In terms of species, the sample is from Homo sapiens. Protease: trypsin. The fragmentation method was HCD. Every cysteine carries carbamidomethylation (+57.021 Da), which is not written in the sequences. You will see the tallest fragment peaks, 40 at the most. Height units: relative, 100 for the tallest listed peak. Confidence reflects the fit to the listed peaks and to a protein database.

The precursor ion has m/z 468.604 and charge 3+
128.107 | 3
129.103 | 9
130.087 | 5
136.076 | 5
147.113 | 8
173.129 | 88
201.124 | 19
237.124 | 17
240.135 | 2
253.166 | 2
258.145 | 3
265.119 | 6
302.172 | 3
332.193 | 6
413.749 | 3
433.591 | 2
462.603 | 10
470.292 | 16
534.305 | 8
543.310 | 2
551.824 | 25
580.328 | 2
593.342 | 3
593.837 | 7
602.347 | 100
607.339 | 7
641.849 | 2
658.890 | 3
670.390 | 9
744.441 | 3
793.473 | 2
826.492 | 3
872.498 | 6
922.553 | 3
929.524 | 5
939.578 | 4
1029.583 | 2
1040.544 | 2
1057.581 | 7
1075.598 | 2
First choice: SLTYLRPLQGQK (99%)
Modifications: none
Molecular formula: C63H106N18O18
Bond coverage: 8 of 11
Taxon: Homo sapiens
Neutral mass: 1402.790 Da
Residues whose order the peaks leave open: P7-Q9, G10-Q11
Assigned peaks:
| m/z | ion |
|---|---|
| 129.103 | y1-H2O |
| 130.087 | y1-NH3 |
| 136.076 | Y immonium |
| 147.113 | y1 |
| 173.129 | a2 |
| 201.124 | b2 |
| 237.124 | int(TY-CO) |
| 258.145 | y2-NH3 |
| 265.119 | int(TY) |
| 302.172 | b3 |
| 332.193 | y3 |
| 413.749 | y7++ |
| 462.603 | precursor-H2O+++ |
| 470.292 | y8++ |
| 534.305 | int(TYLR) |
| 543.310 | y9-NH3++ |
| 551.824 | y9++ |
| 593.342 | y10-H2O++ |
| 593.837 | y10-NH3++ |
| 602.347 | y10++ |
| 658.890 | y11++ |
| 670.390 | y6 |
| 826.492 | y7 |
| 922.553 | y8-NH3 |
| 939.578 | y8 |